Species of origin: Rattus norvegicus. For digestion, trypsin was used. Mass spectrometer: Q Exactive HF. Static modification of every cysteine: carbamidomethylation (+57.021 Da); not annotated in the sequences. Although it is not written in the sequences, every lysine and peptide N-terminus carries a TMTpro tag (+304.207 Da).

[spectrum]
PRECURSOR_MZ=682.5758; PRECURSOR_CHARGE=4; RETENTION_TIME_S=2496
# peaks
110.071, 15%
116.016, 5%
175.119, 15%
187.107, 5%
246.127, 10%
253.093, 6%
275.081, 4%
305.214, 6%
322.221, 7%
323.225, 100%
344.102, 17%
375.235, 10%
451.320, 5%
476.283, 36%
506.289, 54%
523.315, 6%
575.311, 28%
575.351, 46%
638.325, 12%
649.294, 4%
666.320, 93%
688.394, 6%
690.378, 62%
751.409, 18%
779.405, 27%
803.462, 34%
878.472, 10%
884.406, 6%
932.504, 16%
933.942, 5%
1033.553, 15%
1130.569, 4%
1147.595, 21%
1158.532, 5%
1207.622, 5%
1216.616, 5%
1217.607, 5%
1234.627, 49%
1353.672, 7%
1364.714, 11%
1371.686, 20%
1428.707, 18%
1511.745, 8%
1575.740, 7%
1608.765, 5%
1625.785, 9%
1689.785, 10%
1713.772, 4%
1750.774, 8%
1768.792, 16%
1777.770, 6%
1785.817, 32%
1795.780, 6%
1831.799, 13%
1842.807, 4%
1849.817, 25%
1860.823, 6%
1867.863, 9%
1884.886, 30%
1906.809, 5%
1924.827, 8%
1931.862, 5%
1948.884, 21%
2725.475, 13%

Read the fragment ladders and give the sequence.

The precursor ion at m/z 682.5758 carries charge 4+, so its neutral mass is 2726.274 Da.

For the y series, read from the C-terminus and start from water plus a proton (19.018):
y1 175.119: +156.101 = R
y3 375.235: +200.116 = a gap, perhaps L/I + S, or T + V
y4 476.283: +101.048 = T
y5 575.351: +99.068 = V
y6 690.378: +115.027 = D
y7 803.462: +113.084 = L/I
y8 932.504: +129.042 = E
y9 1033.553: +101.049 = T
y10 1147.595: +114.042 = N
y11 1234.627: +87.032 = S
y12 1371.686: +137.059 = H
y13 1428.707: +57.021 = G
y14 1575.740: +147.033 = M(+15.99)
y15 1689.785: +114.045 = N
y16 1849.817: +160.032 = C(+57.02)
y17 1948.884: +99.067 = V
From the last y ion to the whole peptide (MH+): 778.40 = residues left unassigned

From the N-terminus, the b series, with one proton (1.007) as its origin:
b2 506.289: +505.282 = a gap, perhaps N + S, after taking off the terminal +304.21
b3 666.320: +160.031 = C(+57.02)
b4 779.405: +113.085 = L/I
b5 878.472: +99.067 = V
b? 1795.780: +917.308 = residues left unassigned
b? 1924.827: +129.047 = E

These singly charged ions give only part of the sequence: <gap 505.282>CLVCNM[Oxidation]GHSNTELDVT<gap 200.116>R. Mass does not tell L from I, so L stands for either.

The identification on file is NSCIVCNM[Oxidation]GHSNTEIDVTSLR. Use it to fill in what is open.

- [TMTpro]-NS: calculated 505.282, observed 505.282
- SL: calculated 200.116, observed 200.116
The whole peptide comes to 2726.275 Da, against 2726.274 measured.

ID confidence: high
Peak identities: 175.12 -> y1, 375.24 -> y3, 476.28 -> y4, 575.35 -> y5, 690.38 -> y6, 803.46 -> y7, 932.50 -> y8, 1033.55 -> y9, 1147.60 -> y10, 1234.63 -> y11, 1371.69 -> y12, 1428.71 -> y13, 1575.74 -> y14, 1689.79 -> y15, 1849.82 -> y16, 1948.88 -> y17, 506.29 -> b2, 666.32 -> b3, 779.41 -> b4, 878.47 -> b5, 1795.78 -> b13, 1924.83 -> b14, 1130.57 -> y10-NH3, 1216.62 -> y11-H2O, 1217.61 -> y11-NH3, 1353.67 -> y12-H2O, 1511.75 -> y14-CH4SO, 1625.79 -> y15-CH4SO, 1785.82 -> y16-CH4SO, 1831.80 -> y16-H2O, 1884.89 -> y17-CH4SO, 1931.86 -> y17-NH3, 649.29 -> b3-NH3, 1777.77 -> b13-H2O, 1860.82 -> b14-CH4SO, 1906.81 -> b14-H2O, 638.33 -> a3, 751.41 -> a4, 275.08 -> CN internal, 110.07 -> Imm-H, 305.21 -> cleaved tag